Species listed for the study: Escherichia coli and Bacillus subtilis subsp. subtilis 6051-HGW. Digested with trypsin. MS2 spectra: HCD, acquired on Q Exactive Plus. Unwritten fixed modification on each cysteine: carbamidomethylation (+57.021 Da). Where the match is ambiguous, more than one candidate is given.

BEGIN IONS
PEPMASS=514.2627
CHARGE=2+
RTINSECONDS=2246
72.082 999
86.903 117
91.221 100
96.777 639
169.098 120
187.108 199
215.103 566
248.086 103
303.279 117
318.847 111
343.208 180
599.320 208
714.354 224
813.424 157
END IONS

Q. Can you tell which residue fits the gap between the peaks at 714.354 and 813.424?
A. The separation is 99.070, consistent with valine (V) at residue mass 99.068.

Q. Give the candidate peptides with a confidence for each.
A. VDVDQQPAR
Reliability: 0.99
Alternatives: none close

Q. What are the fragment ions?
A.
* 72.082 = V immonium
* 169.098 = internal PA
* 187.108 = a2
* 215.103 = b2
* 343.208 = y3
* 599.320 = y5
* 714.354 = y6
* 813.424 = y7

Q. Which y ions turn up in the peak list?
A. y3, y5, y6 and y7.

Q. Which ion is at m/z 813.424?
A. It is y7 at m/z 813.424: the last 7 residues (VDQQPAR), charge 1+.

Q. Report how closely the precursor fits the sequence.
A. We calculate m/z 514.2620, so the error is +1.4 ppm.